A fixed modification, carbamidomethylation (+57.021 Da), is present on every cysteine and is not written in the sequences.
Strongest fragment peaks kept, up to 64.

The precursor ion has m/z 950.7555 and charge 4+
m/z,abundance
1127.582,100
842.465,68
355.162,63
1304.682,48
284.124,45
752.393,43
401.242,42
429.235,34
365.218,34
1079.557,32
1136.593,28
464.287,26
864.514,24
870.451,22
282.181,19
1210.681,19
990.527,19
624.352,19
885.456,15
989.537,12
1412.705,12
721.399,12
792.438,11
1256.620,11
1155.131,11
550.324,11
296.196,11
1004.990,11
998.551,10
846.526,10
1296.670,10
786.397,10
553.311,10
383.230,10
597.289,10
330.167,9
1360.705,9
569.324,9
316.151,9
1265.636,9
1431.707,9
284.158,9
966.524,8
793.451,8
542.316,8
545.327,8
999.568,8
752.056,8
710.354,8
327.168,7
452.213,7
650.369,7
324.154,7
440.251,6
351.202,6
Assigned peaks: y5 545.327 | y8 +PAE 842.465 | y9 +F 989.537 | y10 +F 1136.593 | y12 +SH 1360.705 | y13 +A 1431.707 | y20(2+) 1127.582 | y20(3+) 752.056 | y24(2+) 1304.682 | b4 401.242 | b6 +PA 569.324 | b9 +PVV 864.514 | y11-NH3 1256.620 | b3-H2O 282.181 | b4-H2O 383.230 | internal PGE 284.124 | internal PVV 296.196 | internal PPE 324.154 | internal APGE 355.162 | internal PAPV 365.218 | internal PGEAP 452.213 | internal PAPVV 464.287 | internal PPELL 550.324 | internal PVVWA 553.311 | internal PAEGLE 597.289 | internal PVVWAA 624.352 | internal PAPVVW 650.369 | internal PPELLC 710.354
ID: VSLTPAPVVWAAPGEAPPELLCLASHFFPAEGLEVK, 0.90
Mods: only the fixed ones | Mass error: +6.2 ppm | Share of listed intensity explained: 64% | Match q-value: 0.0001 | Observed mass: 3798.993 Da

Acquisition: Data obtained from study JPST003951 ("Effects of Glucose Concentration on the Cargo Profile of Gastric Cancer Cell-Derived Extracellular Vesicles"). The sample is from Mus musculus. Sample details: strain: GAN-KP gastric cancer cells; material: extracellular vesicles from conditioned medium. Cleaved with trypsin. Mass spectrometer: Q Exactive.